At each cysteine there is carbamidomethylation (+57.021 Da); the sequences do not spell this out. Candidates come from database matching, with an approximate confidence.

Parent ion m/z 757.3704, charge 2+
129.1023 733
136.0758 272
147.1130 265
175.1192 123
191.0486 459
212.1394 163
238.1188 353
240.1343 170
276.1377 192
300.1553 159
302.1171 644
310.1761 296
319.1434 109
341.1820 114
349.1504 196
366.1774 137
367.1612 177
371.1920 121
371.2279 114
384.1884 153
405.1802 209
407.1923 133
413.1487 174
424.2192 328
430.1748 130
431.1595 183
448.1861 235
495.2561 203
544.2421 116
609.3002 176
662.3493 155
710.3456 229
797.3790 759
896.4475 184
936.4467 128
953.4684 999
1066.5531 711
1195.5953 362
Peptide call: [Carbamyl]-M[Oxidation]KELGVSTNANYK - almost certain
Theoretical neutral mass: 1512.7242 Da
Precursor mass error: +1.3 ppm
Matched intensity: 81%
Bonds covered: 12 of 12
Source protein: Ubiquitin-like domain-containing CTD phosphatase 1 (UBLCP1, Q8WVY7)
Residues: 194-206
Taxon: Homo sapiens
Observed mass: 1512.726 Da
Residues the ladder does not order: none
Peak assignments:
129.1023 733 y1-H2O
136.0758 272 immonium Y
147.1130 265 y1
175.1192 123 ?
191.0486 459 b1
212.1394 163 ?
238.1188 353 ?
240.1343 170 ?
276.1377 192 ?
300.1553 159 internal ELG
302.1171 644 b2-NH3
310.1761 296 y2
319.1434 109 b2
341.1820 114 ?
349.1504 196 internal ANY
366.1774 137 ?
367.1612 177 ?
371.1920 121 ?
371.2279 114 internal KEL
384.1884 153 b3-CH4SO
405.1802 209 ?
407.1923 133 y3-NH3
413.1487 174 ?
424.2192 328 y3
430.1748 130 b3-H2O
431.1595 183 b3-NH3
448.1861 235 b3
495.2561 203 y4
544.2421 116 b4-NH3
609.3002 176 y5
662.3493 155 y12 2+
710.3456 229 y6
797.3790 759 y7
896.4475 184 y8
936.4467 128 y9-NH3
953.4684 999 y9
1066.5531 711 y10
1195.5953 362 y11

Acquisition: Species of origin: Homo sapiens. The proteins had been digested by trypsin. Fragmentation method: HCD.